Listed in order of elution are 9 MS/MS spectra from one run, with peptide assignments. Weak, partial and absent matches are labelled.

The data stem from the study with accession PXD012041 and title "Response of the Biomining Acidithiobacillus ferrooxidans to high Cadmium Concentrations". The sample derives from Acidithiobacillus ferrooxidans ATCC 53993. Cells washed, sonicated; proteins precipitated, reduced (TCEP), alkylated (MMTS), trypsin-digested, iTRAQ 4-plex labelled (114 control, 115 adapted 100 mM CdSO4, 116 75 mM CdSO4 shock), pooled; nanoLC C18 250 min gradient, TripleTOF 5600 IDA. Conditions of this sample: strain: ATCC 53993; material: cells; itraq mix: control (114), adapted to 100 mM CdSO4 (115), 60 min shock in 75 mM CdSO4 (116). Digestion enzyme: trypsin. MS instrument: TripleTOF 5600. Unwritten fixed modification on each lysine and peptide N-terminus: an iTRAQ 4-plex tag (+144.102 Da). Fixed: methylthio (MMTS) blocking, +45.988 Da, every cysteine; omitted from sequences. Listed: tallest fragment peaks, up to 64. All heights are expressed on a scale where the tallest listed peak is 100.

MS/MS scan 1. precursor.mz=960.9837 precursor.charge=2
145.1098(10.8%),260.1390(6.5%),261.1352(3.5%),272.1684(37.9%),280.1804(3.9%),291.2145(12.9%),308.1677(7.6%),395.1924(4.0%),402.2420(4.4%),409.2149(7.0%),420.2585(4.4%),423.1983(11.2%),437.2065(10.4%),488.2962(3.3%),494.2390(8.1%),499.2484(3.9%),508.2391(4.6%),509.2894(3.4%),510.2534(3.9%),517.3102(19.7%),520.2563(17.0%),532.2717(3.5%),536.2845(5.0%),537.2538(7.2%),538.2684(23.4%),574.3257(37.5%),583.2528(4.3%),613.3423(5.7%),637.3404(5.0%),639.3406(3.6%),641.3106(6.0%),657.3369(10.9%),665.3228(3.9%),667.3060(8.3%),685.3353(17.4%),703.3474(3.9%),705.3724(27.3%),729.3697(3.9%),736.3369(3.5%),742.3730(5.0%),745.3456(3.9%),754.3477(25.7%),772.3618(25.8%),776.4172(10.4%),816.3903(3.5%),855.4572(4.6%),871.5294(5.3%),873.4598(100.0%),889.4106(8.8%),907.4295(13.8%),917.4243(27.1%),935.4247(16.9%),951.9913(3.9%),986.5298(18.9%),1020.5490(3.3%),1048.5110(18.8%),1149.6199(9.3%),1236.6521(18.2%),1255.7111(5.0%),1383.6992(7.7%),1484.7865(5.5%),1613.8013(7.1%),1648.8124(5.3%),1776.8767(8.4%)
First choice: YETFSYLPAMGPEK
Probability: 99%
Runners-up: none
Molecular formula: C84[13C]6H133N17[15N]2O25S | Share of listed intensity explained: 72% | Precursor neutral mass: 1919.953 Da
Fragment ions: 145.1098 = tag ion, 280.1804 = a1, 291.2145 = y1, 308.1677 = b1, 402.2420 = y2-H2O, 409.2149 = a2, 420.2585 = y2, 517.3102 = y3, 520.2563 = b3-H2O, 538.2684 = b3, 574.3257 = y4, 583.2528 = int(PAMGPE), 657.3369 = a4, 685.3353 = b4, 705.3724 = y5, 754.3477 = b5-H2O, 772.3618 = b5, 776.4172 = y6, 855.4572 = y7-H2O, 873.4598 = y7, 907.4295 = a6, 917.4243 = b6-H2O, 935.4247 = b6, 951.9913 = p-H2O(2+), 986.5298 = y8, 1048.5110 = b7, 1149.6199 = y9, 1236.6521 = y10, 1383.6992 = y11, 1484.7865 = y12, 1613.8013 = y13

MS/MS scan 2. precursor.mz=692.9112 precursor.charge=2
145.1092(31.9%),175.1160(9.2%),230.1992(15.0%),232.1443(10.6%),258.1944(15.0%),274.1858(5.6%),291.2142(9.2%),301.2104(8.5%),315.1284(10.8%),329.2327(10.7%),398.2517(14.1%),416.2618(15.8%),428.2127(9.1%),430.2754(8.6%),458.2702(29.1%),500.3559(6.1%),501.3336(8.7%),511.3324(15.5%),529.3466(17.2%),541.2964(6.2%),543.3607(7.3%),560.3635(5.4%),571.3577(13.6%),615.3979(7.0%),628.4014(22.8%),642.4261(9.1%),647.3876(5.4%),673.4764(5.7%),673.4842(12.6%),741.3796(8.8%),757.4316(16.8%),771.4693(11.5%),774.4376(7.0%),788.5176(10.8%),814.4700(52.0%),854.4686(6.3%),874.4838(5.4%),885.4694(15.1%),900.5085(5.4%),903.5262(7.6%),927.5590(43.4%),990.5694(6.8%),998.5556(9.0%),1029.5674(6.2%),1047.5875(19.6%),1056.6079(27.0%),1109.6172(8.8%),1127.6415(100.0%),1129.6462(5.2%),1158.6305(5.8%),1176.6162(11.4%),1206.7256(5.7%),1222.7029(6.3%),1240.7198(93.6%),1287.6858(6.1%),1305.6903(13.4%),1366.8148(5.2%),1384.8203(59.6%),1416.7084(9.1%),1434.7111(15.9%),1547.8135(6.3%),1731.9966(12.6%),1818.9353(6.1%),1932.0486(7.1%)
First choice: IAELGEQLIVR
Probability: 99%
Runners-up: none
Molecular formula: C59[13C]3H109N16[15N]O18 | Share of listed intensity explained: 51% | Protein match: Sulfate adenylyltransferase subunit 2 (DN052_11850, A0A2W1K3A6) | Protein's organism: Acidithiobacillus ferrooxidans | Precursor neutral mass: 1383.808 Da
Fragment ions: 145.1092 = tag ion, 175.1160 = y1, 230.1992 = a1, 258.1944 = b1, 274.1858 = y2, 315.1284 = int(GEQ), 329.2327 = b2, 428.2127 = int(LGEQ), 430.2754 = a3, 458.2702 = b3, 500.3559 = y4, 543.3607 = a4, 571.3577 = b4, 757.4316 = b6, 814.4700 = y7, 885.4694 = b7, 927.5590 = y8, 998.5556 = b8, 1056.6079 = y9, 1109.6172 = y10-H2O, 1127.6415 = y10, 1384.8203 = p

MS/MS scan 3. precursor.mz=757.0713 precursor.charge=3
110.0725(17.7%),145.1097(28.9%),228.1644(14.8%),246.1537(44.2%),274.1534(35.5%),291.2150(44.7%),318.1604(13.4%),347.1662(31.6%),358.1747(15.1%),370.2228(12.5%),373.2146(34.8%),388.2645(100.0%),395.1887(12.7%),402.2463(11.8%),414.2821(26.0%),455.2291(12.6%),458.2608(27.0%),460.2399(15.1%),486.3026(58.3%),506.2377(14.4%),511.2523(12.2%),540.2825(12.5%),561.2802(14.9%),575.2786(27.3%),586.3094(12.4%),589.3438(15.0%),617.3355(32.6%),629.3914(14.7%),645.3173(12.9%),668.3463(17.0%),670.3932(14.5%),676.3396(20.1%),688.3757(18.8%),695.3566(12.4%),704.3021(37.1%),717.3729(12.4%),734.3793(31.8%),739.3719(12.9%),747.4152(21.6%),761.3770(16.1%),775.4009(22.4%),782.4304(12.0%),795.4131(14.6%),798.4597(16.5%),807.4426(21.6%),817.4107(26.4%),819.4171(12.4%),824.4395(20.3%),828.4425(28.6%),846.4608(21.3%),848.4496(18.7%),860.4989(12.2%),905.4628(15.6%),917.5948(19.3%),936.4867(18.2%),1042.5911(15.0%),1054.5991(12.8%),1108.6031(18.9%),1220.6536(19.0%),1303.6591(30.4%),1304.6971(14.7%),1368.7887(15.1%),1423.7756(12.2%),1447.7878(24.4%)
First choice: SDLDELVVTDTIPLRPDAR
Probability: 60%
Runners-up: something else, 40%
Precursor neutral mass: 2268.192 Da
Fragment ions: 145.1097 = tag ion, 246.1537 = y2, 347.1662 = b2, 575.2786 = b4, 807.4426 = y7-NH3, 817.4107 = b6

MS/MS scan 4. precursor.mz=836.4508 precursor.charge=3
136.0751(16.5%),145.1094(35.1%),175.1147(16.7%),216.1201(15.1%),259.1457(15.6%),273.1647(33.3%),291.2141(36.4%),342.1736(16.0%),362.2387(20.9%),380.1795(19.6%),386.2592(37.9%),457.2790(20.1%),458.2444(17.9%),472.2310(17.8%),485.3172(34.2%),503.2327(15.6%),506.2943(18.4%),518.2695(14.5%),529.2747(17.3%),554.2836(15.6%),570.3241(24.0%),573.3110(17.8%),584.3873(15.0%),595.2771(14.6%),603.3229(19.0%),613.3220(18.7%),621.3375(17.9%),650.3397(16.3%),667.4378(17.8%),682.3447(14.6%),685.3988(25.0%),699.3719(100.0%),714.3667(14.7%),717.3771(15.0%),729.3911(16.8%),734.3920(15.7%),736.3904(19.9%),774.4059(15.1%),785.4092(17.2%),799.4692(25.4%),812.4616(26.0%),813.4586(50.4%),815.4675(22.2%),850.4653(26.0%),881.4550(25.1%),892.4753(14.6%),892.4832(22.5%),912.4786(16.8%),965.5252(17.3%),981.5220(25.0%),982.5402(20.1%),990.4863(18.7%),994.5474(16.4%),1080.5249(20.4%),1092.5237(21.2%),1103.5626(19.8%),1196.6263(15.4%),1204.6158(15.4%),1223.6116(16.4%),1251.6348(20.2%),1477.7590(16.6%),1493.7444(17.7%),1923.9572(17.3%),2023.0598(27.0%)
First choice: QLVVTLSQSGETLDTFEALRR
Probability: 90%
Runners-up: none
Molecular formula: C106[13C]3H183N30[15N]O36 | Share of listed intensity explained: 24% | Protein match: Glutamine--fructose-6-phosphate aminotransferase [isomerizing] (glmS, A0A179BGD1) | Protein's organism: Acidithiobacillus ferrooxidans | Precursor neutral mass: 2506.331 Da
Fragment ions: 145.1094 = tag ion, 175.1147 = y1, 273.1647 = b1, 386.2592 = b2, 485.3172 = b3, 584.3873 = b4, 667.4378 = b5-H2O, 774.4059 = y6-NH3, 892.4832 = y7, 990.4863 = y8-NH3, 1103.5626 = y9-NH3, 1204.6158 = y10-NH3, 1923.9572 = y17, 2023.0598 = y18

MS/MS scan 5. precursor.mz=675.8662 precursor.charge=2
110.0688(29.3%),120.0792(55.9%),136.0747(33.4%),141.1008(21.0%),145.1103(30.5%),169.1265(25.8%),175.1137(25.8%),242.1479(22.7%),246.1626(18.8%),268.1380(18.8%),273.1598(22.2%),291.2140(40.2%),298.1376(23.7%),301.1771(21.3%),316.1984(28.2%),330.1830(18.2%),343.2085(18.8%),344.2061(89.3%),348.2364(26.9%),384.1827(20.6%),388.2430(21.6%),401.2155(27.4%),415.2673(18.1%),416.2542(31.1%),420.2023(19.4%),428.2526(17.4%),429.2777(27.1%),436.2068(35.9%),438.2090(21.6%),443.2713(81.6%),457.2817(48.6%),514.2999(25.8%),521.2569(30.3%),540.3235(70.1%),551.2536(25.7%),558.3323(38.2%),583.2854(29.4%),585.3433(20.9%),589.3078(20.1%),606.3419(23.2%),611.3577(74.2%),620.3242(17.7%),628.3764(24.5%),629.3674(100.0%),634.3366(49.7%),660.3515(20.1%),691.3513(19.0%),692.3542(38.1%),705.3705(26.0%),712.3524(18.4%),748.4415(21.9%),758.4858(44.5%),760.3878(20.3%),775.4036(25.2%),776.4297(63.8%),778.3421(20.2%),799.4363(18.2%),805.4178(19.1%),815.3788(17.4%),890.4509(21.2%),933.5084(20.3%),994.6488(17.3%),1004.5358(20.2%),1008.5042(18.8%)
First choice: AQLTAFLDSQL
Probability: 99%
Runners-up: none
Molecular formula: C58[13C]3H99N14[15N]O19 | Share of listed intensity explained: 32% | Protein match: Thioredoxin (DN052_04375, A0A1S6GPA7) | Protein's organism: Acidithiobacillus ferrooxidans | Precursor neutral mass: 1349.718 Da
Fragment ions: 120.0792 = immonium F, 242.1479 = y2-H2O, 344.2061 = b2, 457.2817 = b3, 540.3235 = b4-H2O, 558.3323 = b4, 611.3577 = b5-H2O, 629.3674 = b5, 748.4415 = a6, 775.4036 = y7-H2O, 776.4297 = b6, 1004.5358 = b8

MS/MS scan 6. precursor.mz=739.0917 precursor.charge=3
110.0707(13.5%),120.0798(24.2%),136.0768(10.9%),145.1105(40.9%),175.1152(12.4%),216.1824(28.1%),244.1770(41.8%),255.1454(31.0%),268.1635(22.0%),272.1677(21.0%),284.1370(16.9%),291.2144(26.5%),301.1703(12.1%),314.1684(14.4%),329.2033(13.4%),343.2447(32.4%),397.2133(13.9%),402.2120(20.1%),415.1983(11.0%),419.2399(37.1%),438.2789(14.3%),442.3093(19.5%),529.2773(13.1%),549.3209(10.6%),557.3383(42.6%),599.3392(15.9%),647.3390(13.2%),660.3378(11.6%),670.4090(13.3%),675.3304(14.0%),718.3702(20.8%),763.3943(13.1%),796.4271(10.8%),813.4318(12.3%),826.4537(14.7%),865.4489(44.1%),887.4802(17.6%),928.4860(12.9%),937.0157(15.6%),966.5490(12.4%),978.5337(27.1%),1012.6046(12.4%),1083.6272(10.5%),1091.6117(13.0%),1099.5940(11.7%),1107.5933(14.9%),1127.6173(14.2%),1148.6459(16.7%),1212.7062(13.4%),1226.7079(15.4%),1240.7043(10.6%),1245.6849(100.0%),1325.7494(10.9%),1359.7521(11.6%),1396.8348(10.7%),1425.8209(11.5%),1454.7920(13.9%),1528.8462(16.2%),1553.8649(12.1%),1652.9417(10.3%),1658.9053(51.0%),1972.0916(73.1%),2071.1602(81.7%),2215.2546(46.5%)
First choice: VVVDLSGRPGLIFAVEFPR
Probability: 99%
Runners-up: none
Molecular formula: C101[13C]3H167N26[15N]O26 | Share of listed intensity explained: 59% | Protein match: Imidazoleglycerol-phosphate dehydratase (hisB, B5EQE9) | Protein's organism: Acidithiobacillus ferrooxidans | Precursor neutral mass: 2214.253 Da
Fragment ions: 120.0798 = immonium F, 175.1152 = y1, 216.1824 = a1, 244.1770 = b1, 255.1454 = y2-NH3, 268.1635 = int(PGL), 272.1677 = y2, 314.1684 = int(VVD), 343.2447 = b2, 402.2120 = y3-NH3, 419.2399 = y3, 442.3093 = b3, 557.3383 = b4, 647.3390 = y5, 670.4090 = b5, 718.3702 = y6, 865.4489 = y7, 887.4802 = y16(2+), 928.4860 = y17-NH3(2+), 937.0157 = y17(2+), 978.5337 = y8, 1091.6117 = y9, 1148.6459 = y10, 1245.6849 = y11, 1528.8462 = y14-NH3, 1658.9053 = y15, 1972.0916 = y18, 2215.2546 = p

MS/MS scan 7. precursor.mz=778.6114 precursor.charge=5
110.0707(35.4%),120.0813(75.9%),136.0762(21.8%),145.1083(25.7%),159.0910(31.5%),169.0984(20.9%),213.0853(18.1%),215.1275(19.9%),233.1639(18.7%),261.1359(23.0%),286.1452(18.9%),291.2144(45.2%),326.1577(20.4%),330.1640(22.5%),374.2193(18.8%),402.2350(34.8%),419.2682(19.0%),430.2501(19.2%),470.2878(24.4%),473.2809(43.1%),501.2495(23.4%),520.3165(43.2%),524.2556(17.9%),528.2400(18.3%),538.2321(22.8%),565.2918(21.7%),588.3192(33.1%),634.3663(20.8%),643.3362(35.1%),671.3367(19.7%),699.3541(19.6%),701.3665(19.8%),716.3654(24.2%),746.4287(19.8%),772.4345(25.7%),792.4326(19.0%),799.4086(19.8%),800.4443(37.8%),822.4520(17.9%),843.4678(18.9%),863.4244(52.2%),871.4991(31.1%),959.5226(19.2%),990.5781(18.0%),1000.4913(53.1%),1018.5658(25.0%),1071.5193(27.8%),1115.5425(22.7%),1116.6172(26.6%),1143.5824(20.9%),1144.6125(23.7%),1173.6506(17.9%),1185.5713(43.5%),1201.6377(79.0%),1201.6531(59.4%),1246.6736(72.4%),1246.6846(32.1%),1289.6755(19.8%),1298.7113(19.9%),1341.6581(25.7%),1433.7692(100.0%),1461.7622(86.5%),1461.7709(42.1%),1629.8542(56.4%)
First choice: AWYARPVGVGPYPAVLVFIEAFGVNAHFQDVAQR
Probability: 90%
Runners-up: none
Molecular formula: C182[13C]3H270N47[15N]O45 | Share of listed intensity explained: 43% | Protein match: Dienelactone hydrolase family protein (DN052_14775, A0A2W1JZP9) | Protein's organism: Acidithiobacillus ferrooxidans | Precursor neutral mass: 3888.021 Da
Fragment ions: 110.0707 = immonium H, 120.0813 = immonium F, 136.0762 = immonium Y, 145.1083 = tag ion, 159.0910 = immonium W, 286.1452 = y5-NH3(2+), 374.2193 = y3, 473.2809 = y4, 565.2918 = b3, 588.3192 = y5, 671.3367 = y12(2+), 716.3654 = y6, 792.4326 = b5, 863.4244 = y7, 1000.4913 = y8, 1071.5193 = y9, 1185.5713 = y10, 1201.6531 = b10, 1298.7113 = b11, 1341.6581 = y12, 1433.7692 = a12, 1461.7709 = b12, 1629.8542 = b14

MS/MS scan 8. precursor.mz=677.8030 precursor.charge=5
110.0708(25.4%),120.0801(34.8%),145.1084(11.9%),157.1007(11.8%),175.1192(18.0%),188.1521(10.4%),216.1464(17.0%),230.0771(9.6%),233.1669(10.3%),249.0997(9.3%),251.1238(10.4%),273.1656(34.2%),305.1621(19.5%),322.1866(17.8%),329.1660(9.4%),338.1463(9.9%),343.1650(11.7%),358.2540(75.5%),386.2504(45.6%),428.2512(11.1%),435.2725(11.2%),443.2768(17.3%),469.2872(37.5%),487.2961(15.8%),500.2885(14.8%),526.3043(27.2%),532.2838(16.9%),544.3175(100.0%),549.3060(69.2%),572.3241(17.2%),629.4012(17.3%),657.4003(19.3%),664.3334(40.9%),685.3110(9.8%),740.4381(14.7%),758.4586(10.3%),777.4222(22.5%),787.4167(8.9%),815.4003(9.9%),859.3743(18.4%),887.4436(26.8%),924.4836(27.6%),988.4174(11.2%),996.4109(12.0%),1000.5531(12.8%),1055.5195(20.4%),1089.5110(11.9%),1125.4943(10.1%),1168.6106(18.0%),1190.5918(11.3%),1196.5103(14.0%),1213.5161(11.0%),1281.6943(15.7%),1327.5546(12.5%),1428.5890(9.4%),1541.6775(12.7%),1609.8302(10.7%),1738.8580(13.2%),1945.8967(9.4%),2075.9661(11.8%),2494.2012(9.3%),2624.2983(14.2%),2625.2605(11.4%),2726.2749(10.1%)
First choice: LKVEKPYITVNILEQAIISLDHLFR
Probability: 60%
Runners-up: something else, 40%
Precursor neutral mass: 3383.979 Da
Fragment ions: 110.0708 = immonium H, 120.0801 = immonium F, 145.1084 = tag ion, 175.1192 = y1, 305.1621 = y2-NH3, 322.1866 = y2, 435.2725 = y3, 572.3241 = y4, 1000.5531 = y8

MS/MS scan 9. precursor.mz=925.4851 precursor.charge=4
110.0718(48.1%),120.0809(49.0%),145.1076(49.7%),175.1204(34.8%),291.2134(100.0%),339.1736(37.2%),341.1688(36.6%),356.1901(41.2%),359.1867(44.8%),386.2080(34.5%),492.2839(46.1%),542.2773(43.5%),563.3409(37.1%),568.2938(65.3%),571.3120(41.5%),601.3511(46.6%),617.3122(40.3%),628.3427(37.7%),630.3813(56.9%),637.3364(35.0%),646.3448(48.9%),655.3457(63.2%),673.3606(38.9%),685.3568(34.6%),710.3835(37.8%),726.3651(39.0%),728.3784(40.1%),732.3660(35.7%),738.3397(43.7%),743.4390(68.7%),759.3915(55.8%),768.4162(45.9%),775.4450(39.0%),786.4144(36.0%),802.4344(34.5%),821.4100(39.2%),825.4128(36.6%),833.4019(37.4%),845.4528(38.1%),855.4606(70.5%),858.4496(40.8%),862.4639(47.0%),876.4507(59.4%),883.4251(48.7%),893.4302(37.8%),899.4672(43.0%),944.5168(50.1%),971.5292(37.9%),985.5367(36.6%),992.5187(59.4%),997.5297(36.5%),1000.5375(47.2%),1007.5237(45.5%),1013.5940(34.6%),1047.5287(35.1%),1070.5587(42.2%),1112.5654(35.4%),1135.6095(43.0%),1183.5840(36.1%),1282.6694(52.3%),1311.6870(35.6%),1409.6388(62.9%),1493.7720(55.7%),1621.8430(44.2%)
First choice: AASKETMQFQTEINQLLQLMIHSLYSNK
Probability: 90%
Runners-up: none
Molecular formula: C155[13C]9H268N41[15N]3O48S2 | Share of listed intensity explained: 32% | Protein match: Chaperone protein HtpG (htpG, B5EQZ5) | Protein's organism: Acidithiobacillus ferrooxidans | Precursor neutral mass: 3697.911 Da
Fragment ions: 110.0718 = immonium H, 120.0809 = immonium F, 145.1076 = tag ion, 291.2134 = y1, 356.1901 = int(INQ), 492.2839 = y3, 568.2938 = b8(2+), 637.3364 = y4-H2O, 655.3457 = y4, 768.4162 = y5, 775.4450 = b5, 855.4606 = y6, 992.5187 = y7, 1007.5237 = b7, 1135.6095 = b8, 1282.6694 = b9, 1493.7720 = b11-H2O